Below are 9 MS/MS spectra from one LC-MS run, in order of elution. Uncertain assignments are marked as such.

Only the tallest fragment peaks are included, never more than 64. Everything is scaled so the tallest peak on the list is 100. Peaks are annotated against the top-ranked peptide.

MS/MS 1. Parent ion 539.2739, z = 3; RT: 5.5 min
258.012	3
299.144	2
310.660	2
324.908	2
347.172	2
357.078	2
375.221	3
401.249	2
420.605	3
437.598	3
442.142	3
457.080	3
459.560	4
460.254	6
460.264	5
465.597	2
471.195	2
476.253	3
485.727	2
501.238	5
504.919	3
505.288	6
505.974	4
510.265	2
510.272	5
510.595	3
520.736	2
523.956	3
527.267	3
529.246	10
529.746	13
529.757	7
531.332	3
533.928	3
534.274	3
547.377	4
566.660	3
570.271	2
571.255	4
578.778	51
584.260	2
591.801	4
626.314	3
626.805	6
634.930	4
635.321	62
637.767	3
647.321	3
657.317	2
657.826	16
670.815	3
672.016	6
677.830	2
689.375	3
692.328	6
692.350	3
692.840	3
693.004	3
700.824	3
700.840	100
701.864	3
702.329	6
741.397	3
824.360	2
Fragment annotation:
| m/z | ion |
|---|---|
| 505.288 | y4 |
| 310.660 | y5 2+ +D |
| 529.246 | y9 2+ |
| 578.778 | y10 2+ +V |
| 635.321 | y11 2+ +I |
| 700.840 | y12 2+ +M |
| 510.265 | y13 3+ +K |
| 347.172 | b3 +SKM |
| 460.254 | b4 +I |
| 677.830 | b12 2+ |
| 520.736 | y9-NH3 2+ |
| 570.271 | y10-NH3 2+ |
| 626.314 | y11-H2O 2+ |
| 626.805 | y11-NH3 2+ |
| 692.328 | y12-NH3 2+ |
| 510.595 | y13 3+ isotope |
Rank 1: SKMIVGNHEDRSRS
How sure: near certain, 99%

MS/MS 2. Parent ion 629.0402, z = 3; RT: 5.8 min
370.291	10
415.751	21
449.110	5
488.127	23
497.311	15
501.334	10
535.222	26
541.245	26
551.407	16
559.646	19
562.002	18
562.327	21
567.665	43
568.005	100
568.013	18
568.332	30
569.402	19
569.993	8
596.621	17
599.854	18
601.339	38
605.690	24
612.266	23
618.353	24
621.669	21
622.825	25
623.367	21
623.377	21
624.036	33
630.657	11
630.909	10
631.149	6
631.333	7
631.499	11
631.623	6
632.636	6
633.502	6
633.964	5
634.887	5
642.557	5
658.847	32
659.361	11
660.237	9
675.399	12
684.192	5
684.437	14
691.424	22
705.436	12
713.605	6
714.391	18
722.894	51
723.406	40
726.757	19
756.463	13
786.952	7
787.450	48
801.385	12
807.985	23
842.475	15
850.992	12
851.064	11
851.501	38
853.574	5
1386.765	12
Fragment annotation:
| m/z | ion |
|---|---|
| 415.751 | y7 2+ |
| 601.339 | y10 2+ +ELE |
| 658.847 | y11 2+ +D |
| 722.894 | y12 2+ +K |
| 786.952 | y13 2+ +K |
| 850.992 | y14 2+ +K |
| 567.665 | y14 3+ |
| 569.402 | b5 |
| 684.437 | b6 +D |
| 714.391 | y12-NH3 2+ |
| 842.475 | y14-NH3 2+ |
| 551.407 | b5-H2O |
| 623.367 | precursor-NH3 3+ |
Rank 1: AIKKKDELERVAKSNR
How sure: very likely, 90%

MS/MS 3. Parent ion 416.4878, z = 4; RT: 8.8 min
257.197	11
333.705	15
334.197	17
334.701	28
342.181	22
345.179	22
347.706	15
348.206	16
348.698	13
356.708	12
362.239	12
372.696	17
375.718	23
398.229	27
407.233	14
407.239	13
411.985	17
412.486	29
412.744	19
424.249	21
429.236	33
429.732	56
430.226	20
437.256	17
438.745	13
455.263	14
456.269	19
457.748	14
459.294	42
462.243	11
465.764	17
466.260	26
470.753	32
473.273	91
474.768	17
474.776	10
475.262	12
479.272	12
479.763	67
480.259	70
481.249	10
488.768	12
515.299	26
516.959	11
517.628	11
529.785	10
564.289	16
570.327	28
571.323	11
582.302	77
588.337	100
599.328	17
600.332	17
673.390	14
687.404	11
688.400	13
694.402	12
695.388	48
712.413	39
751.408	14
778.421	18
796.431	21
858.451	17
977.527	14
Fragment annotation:
| m/z | ion |
|---|---|
| 459.294 | y4 |
| 588.337 | y5 +E |
| 687.404 | y6 +V |
| 599.328 | b5 |
| 712.413 | b6 +L |
| 356.708 | b6 2+ |
| 488.768 | b8 2+ +YT |
| 570.327 | y5-H2O |
| 582.302 | b5-NH3 |
| 694.402 | b6-H2O |
| 695.388 | b6-NH3 |
| 347.706 | b6-H2O 2+ |
| 858.451 | b7-NH3 |
| 429.236 | b7-H2O 2+ |
| 429.732 | b7-NH3 2+ |
| 479.763 | b8-H2O 2+ |
| 529.785 | b9-NH3 2+ |
| 411.985 | precursor-H2O 4+ |
| 257.197 | KK internal |
| 345.179 | ESK internal |
| 473.273 | ESKK internal |
Rank 1: QKRADLYTVESKKP
How sure: very likely, 90%

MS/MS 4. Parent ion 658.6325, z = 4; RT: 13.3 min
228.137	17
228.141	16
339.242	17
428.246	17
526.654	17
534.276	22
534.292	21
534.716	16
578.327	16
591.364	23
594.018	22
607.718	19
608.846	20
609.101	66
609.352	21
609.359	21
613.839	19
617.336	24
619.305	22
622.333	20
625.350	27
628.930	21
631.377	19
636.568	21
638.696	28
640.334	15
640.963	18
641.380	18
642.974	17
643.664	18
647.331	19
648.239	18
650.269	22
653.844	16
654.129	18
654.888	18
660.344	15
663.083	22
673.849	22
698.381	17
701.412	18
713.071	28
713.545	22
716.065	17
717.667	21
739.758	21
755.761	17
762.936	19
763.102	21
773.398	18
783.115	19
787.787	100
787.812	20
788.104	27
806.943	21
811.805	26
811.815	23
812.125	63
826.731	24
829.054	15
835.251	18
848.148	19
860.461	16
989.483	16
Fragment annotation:
| m/z | ion |
|---|---|
| 698.381 | y12 2+ |
| 594.018 | y16 3+ |
| 787.787 | y21 3+ |
| 608.846 | y22 4+ +A |
| 654.129 | precursor-H2O 4+ |
Rank 1: AKAPKLQDGAKKAVPAERQIDLQR
How sure: toss-up, 60%
Also possible: other, toss-up, 40%

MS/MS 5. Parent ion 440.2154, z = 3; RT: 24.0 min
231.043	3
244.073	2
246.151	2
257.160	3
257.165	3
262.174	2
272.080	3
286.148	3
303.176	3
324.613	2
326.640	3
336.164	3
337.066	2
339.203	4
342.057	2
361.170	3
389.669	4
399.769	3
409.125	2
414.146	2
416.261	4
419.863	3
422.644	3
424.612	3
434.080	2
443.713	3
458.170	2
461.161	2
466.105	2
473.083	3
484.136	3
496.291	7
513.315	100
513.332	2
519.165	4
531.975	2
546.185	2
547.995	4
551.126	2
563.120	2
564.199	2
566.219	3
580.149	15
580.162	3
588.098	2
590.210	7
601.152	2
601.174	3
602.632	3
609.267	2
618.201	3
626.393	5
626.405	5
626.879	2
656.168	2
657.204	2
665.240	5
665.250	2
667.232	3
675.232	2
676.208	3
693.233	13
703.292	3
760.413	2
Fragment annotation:
| m/z | ion |
|---|---|
| 416.261 | y4 |
| 513.315 | y5 +P |
| 257.160 | y5 2+ |
| 626.393 | y6 +I |
| 693.233 | b7 |
| 496.291 | y5-NH3 |
| 676.208 | b7-NH3 |
| 665.240 | a7 |
| 339.203 | IPAG internal |
Rank 1: SVNADCCIPAGLR
How sure: very likely, 90%

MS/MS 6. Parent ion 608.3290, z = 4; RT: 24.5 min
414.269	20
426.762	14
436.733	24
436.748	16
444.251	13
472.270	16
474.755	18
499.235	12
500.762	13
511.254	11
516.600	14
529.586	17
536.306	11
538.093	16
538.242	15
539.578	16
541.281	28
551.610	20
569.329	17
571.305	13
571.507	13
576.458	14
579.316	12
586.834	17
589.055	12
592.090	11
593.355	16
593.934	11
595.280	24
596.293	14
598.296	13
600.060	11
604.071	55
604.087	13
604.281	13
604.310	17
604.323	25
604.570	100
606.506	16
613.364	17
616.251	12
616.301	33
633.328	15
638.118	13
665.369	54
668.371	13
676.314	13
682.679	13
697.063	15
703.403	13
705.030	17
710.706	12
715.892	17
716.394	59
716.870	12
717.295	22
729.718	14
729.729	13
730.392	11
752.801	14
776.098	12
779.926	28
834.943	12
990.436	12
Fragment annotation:
| m/z | ion |
|---|---|
| 414.269 | y7 2+ |
| 665.369 | y12 2+ |
| 715.892 | y13 2+ +T |
| 779.926 | y14 2+ +Q |
| 729.718 | y18 3+ |
| 616.301 | b4 |
| 436.733 | b6 2+ +KQ |
| 500.762 | b7 2+ +Q |
| 834.943 | y15-H2O 2+ |
| 598.296 | b4-H2O |
| 604.071 | precursor-NH3 4+ |
| 571.305 | WKQQ internal |
Rank 1: SRWWKQQTSATQDAVRNLVR
How sure: very likely, 90%

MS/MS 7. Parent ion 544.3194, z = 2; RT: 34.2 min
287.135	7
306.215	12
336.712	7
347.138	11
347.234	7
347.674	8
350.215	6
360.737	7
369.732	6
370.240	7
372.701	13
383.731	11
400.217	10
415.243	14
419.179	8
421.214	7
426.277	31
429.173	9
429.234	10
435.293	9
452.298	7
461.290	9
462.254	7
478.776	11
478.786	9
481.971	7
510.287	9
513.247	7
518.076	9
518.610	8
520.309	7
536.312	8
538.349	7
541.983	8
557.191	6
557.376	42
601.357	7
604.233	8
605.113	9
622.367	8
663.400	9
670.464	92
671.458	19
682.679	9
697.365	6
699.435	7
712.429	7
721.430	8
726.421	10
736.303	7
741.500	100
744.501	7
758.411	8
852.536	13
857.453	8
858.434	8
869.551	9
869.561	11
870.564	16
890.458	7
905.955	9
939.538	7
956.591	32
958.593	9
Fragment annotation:
| m/z | ion |
|---|---|
| 557.376 | y5 |
| 670.464 | y6 +L |
| 741.500 | y7 +A |
| 869.561 | y8 +Q |
| 956.591 | y9 +S |
| 347.138 | b3 +MSQ |
| 372.701 | b7 2+ |
| 857.453 | b8 +I |
| 429.234 | b8 2+ |
| 478.776 | b9 2+ +V |
| 852.536 | y8-NH3 |
| 513.247 | b5-H2O |
| 287.135 | SQA internal |
Rank 1: MSQALGRIVL
How sure: near certain, 99%

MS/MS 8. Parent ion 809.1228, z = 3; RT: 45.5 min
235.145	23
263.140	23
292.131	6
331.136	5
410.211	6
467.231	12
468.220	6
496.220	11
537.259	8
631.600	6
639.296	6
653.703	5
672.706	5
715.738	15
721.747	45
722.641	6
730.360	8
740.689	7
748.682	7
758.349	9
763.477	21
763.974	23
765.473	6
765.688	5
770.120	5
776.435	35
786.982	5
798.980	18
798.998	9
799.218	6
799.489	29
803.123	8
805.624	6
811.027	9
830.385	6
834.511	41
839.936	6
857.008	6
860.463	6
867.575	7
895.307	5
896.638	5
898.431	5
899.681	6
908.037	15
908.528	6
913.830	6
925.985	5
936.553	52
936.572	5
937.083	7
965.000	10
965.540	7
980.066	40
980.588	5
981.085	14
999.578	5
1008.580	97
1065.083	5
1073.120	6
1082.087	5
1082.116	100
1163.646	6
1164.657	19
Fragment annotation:
| m/z | ion |
|---|---|
| 763.477 | y12 2+ |
| 798.998 | y13 2+ +A |
| 834.511 | y14 2+ +A |
| 908.037 | y15 2+ +F |
| 936.553 | y16 2+ +G |
| 980.066 | y17 2+ +S |
| 1008.580 | y18 2+ +G |
| 1082.116 | y19 2+ +F |
| 721.747 | y19 3+ |
| 1163.646 | y20 2+ +Y |
| 263.140 | b2 +VY |
| 410.211 | b3 +F |
| 467.231 | b4 +G |
| 758.349 | b7 +SGF |
| 999.578 | y18-H2O 2+ |
| 1073.120 | y19-H2O 2+ |
| 235.145 | a2 |
| 730.360 | a7 |
| 803.123 | precursor-H2O 3+ |
| 292.131 | FGS internal |
| 763.974 | y12 2+ isotope |
Rank 1: VYFGSGFAAPFFIVRHQLLKK
How sure: very likely, 90%

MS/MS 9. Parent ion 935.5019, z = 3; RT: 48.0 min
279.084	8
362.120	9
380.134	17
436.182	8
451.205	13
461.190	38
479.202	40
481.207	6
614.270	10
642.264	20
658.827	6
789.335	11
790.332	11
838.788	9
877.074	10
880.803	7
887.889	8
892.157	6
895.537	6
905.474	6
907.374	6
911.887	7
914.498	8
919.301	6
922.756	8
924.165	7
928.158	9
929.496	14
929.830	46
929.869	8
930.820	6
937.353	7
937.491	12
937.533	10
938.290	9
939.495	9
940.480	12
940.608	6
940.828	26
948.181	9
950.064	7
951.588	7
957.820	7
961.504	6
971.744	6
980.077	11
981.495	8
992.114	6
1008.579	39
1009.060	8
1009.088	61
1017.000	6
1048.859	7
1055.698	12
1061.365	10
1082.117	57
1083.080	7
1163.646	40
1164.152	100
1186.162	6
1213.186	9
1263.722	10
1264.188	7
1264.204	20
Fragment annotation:
| m/z | ion |
|---|---|
| 980.077 | y17 2+ |
| 1008.579 | y18 2+ +G |
| 1082.117 | y19 2+ +F |
| 1163.646 | y20 2+ +Y |
| 1213.186 | y21 2+ +V |
| 1263.722 | y22 2+ +T |
| 279.084 | b2 +M[Oxidation]M |
| 380.134 | b3 +T |
| 479.202 | b4 +V |
| 642.264 | b5 +Y |
| 789.335 | b6 +F |
| 362.120 | b3-H2O |
| 461.190 | b4-H2O |
| 451.205 | a4 |
| 614.270 | a5 |
| 929.496 | precursor-H2O 3+ |
| 929.830 | precursor-NH3 3+ |
| 790.332 | b6 isotope |
| 1009.088 | y18 2+ isotope |
| 1164.152 | y20 2+ isotope |
Rank 1: M[Oxidation]MTVYFGSGFAAPFFIVRHQLLKK
How sure: likely, 65%
Also possible: MM[Oxidation]TVYFGSGFAAPFFIVRHQLLKK, long shot, 25%
Localization is not certain.

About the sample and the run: Organism: Mus musculus. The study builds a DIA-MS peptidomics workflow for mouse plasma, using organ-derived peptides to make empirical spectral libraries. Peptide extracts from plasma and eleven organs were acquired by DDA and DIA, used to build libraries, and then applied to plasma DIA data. Conditions of this sample: material: liver; extract: endogenous peptide extract. Protease digestion: not performed. The instrument used was timsTOF HT.